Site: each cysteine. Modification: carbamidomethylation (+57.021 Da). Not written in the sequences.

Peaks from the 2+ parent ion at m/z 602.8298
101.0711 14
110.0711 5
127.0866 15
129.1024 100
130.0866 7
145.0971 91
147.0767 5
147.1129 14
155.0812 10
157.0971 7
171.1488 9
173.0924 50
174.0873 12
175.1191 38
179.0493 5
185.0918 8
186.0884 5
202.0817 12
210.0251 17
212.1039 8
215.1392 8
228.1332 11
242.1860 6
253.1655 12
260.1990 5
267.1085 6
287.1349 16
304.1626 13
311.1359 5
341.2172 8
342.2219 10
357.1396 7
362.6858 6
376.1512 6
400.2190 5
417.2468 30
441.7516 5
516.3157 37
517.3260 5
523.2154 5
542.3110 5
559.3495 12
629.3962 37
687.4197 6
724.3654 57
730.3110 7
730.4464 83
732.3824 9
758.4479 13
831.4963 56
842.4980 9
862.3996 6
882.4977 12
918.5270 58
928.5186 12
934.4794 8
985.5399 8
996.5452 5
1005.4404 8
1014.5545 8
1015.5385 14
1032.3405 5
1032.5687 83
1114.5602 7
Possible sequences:
#1 TANSTTLVIER - high
Monoisotopic mass: 1203.6459 Da; Mass error: -0.7 ppm; Intensity explained: 57%; Backbone bonds with an ion: 9 of 10; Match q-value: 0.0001; Measured neutral mass: 1203.645 Da
Fragment ions:
145.0971 a2
155.0812 b2-H2O
173.0924 b2
174.0873 internal-NS-CO
175.1191 y1
186.0884 internal-AN
202.0817 internal-NS
215.1392 internal-TL
287.1349 b3
304.1626 y2
357.1396 b4-NH3
400.2190 y3-NH3
417.2468 y3
516.3157 y4
629.3962 y5
730.4464 y6
831.4963 y7
918.5270 y8
1014.5545 y9-H2O
1015.5385 y9-NH3
1032.5687 y9

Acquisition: The protein sample was treated with trypsin for digestion. Tandem mass spectra were obtained on Q Exactive by means of HCD fragmentation.